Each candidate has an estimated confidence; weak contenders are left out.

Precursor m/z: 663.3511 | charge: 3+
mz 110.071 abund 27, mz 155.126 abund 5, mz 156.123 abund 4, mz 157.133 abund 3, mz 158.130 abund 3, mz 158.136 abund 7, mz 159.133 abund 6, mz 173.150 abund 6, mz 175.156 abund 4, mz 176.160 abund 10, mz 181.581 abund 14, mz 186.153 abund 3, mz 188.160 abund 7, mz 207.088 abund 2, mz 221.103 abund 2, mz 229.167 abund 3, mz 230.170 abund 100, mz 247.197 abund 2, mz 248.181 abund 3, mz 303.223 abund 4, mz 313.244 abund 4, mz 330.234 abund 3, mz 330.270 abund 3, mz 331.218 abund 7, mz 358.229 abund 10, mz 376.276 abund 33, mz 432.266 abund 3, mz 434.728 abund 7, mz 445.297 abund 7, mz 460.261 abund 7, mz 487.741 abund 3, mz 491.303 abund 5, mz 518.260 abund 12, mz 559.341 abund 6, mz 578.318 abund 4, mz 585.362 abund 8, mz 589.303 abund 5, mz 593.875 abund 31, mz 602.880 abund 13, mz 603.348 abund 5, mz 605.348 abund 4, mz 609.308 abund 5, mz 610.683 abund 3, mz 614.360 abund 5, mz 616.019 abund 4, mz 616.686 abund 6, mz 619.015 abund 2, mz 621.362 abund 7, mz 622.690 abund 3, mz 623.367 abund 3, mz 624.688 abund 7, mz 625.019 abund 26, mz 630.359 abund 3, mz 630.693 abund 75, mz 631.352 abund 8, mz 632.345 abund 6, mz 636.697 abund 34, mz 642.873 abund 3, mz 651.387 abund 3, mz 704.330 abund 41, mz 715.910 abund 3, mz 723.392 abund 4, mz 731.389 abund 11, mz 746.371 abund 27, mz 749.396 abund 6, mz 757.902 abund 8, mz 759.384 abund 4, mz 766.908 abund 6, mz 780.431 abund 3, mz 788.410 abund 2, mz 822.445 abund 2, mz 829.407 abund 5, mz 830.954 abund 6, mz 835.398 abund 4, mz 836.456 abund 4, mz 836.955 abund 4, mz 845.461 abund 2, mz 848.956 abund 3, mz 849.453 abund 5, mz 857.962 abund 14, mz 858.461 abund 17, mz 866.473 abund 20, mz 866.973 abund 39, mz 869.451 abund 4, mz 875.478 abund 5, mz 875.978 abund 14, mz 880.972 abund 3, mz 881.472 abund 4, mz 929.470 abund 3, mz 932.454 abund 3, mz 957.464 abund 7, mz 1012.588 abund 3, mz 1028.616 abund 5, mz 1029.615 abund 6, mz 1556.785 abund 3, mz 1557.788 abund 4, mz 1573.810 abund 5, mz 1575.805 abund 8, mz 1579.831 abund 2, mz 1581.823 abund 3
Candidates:
1. [TMT6plex]-TEEDNRK[TMT6plex]NS[Phospho]K[TMT6plex], 0.99
Modifications: a TMT 6/10/11-plex tag on the N-terminus, a TMT 6/10/11-plex tag on K7, phosphorylation on S9 and a TMT 6/10/11-plex tag on K10
Chemical formula: C71[13C]12H142N20[15N]3O30P
Calculated monoisotopic mass: 1987.0344 Da
Matched intensity: 37%
Cleavages seen: 7 of 9
Protein match: Telomere length and silencing protein 1, putative (PF3D7_1468200, Q8IKF5)
Protein's organism: Plasmodium falciparum
Assignments:
m/z 230.170: intact tag
m/z 303.223: a1
m/z 331.218: b1
m/z 376.276: y1
m/z 432.266: a2
m/z 445.297: y2-H3PO4
m/z 460.261: b2
m/z 487.741: b6^2+
m/z 559.341: y3-H3PO4
m/z 589.303: b3
m/z 593.875: y6-H3PO4^2+
m/z 630.693: prec-H3PO4^3+
m/z 651.387: y7-H3PO4^2+
m/z 704.330: b4
m/z 715.910: y8-H3PO4^2+
m/z 723.392: b8^2+
m/z 757.902: b9-H3PO4^2+
m/z 780.431: y9-H3PO4^2+

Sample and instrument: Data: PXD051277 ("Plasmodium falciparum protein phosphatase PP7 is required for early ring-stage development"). In terms of species, the sample is from Plasmodium falciparum 3D7. The sample: strain: 3D7 DiCre PP7-HA:loxP; material: schizonts (saponin-lysed parasite pellet); medium: RPMI 1640 with Albumax II in human erythrocytes; extract: SMOAC phosphopeptide enrichment, basic reversed-phase fractionation; tmt channels: vehicle (DMSO) vs rapamycin-induced PP7 disruption, 5 each; fraction: fraction 4. The proteins underwent trypsin digestion. Acquisition details: instrument Orbitrap Eclipse, fragmentation HCD.